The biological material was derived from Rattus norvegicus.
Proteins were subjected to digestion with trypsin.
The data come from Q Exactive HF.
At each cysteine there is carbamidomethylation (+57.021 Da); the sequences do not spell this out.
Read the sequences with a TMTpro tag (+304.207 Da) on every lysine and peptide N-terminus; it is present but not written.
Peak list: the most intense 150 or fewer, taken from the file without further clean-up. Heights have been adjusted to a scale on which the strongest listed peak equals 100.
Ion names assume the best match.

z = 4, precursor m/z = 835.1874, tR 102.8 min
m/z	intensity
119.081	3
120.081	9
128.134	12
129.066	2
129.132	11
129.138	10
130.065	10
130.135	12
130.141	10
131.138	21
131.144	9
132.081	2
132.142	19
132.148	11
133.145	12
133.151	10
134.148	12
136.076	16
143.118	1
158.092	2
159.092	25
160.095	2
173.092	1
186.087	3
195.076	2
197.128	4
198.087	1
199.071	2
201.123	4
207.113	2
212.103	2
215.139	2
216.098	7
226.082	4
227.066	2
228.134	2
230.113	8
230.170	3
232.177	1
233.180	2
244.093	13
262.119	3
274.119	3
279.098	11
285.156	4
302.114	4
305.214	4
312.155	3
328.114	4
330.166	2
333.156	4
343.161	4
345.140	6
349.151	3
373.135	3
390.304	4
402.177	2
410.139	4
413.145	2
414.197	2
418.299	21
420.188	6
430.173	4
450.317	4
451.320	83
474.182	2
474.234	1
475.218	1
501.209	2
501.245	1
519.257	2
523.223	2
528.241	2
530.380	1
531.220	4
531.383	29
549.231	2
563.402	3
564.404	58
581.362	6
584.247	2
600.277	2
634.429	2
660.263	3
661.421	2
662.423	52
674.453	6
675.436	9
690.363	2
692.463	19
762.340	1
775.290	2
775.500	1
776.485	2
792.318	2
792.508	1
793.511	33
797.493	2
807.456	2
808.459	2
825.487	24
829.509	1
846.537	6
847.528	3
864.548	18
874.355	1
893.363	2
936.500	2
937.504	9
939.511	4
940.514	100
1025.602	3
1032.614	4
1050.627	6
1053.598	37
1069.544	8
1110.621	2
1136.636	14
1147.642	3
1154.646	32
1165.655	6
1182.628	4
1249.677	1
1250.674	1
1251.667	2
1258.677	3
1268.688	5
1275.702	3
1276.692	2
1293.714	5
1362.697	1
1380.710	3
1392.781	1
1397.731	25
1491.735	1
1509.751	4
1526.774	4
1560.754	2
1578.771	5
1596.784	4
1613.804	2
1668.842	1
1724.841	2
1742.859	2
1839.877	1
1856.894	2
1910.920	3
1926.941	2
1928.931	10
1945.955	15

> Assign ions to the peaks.
y1 at 451.320, y2 at 564.404, y3 at 692.463, y4 at 793.511, y5 at 864.548, y6 at 1050.627, y7 at 1165.655, y8 at 1293.714, y9 at 1392.781, b1 at 418.299, b2 at 531.383, b3 at 662.423, b4 at 825.487, b5 at 940.514, b6 at 1053.598, b7 at 1154.646, b8 at 1268.688, b9 at 1397.731, b10 at 1526.774, b11 at 1613.804, b14 at 1945.955, y3-H2O at 674.453, y3-NH3 at 675.436, y4-H2O at 775.500, y4-NH3 at 776.485, y5-H2O at 846.537, y5-NH3 at 847.528, y6-H2O at 1032.614, y7-H2O at 1147.642, y8-H2O at 1275.702, b7-H2O at 1136.636, b8-H2O at 1250.674, b8-NH3 at 1251.667, b9-NH3 at 1380.710, b10-NH3 at 1509.751, b11-NH3 at 1596.784, b12-H2O at 1742.859, b13-H2O at 1856.894, b14-NH3 at 1928.931, a1 at 390.304, a3 at 634.429, a4 at 797.493, a6 at 1025.602, internal NA-CO at 158.092, internal AT at 173.092, internal NA at 186.087, internal IT-H2O at 197.128, internal TN-H2O at 198.087, internal TQ-H2O at 212.103, internal IT at 215.139, internal TN at 216.098, internal NE-H2O at 226.082, internal VQ at 228.134, internal TQ at 230.113, internal NE at 244.093, internal FN at 262.119, internal DW-CO at 274.119, internal YD at 279.098, internal NAV at 285.156, internal DW at 302.114, internal DIT-H2O at 312.155, internal DIT at 330.166, internal FNA at 333.156, internal VQD at 343.161, internal TNE at 345.140, internal SFN at 349.151, internal NEE at 373.135, internal MYD at 410.139, internal AVQD at 414.197, internal SFNA at 420.188, internal QDW at 430.173, internal TNEE at 474.182, internal QDWA at 501.209, internal LMYD at 523.223, Imm-F at 120.081, Imm-Y at 136.076, Imm-W at 159.092, cleaved tag at 305.214, tag reporter at 128.134, tag reporter at 129.132, tag reporter at 129.138, tag reporter at 130.135, tag reporter at 130.141, tag reporter at 131.138, tag reporter at 131.144, tag reporter at 132.142, tag reporter at 132.148, tag reporter at 133.145, tag reporter at 133.151, tag reporter at 134.148, Imm-W 13C at 160.095

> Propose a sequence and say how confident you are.
ILMYDITNEESFNAVQDWATQIK [confident]

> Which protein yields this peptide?
Ras-related protein Rab-3B (Rab3b, Q63941), residues 99 to 121.

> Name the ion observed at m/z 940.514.
Ion b5 is the peak at m/z 940.514: the first 5 residues (ILMYD), charge 1+.

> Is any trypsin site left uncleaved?
None.

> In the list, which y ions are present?
y1, y2, y3, y4, y5, y6, y7, y8 and y9.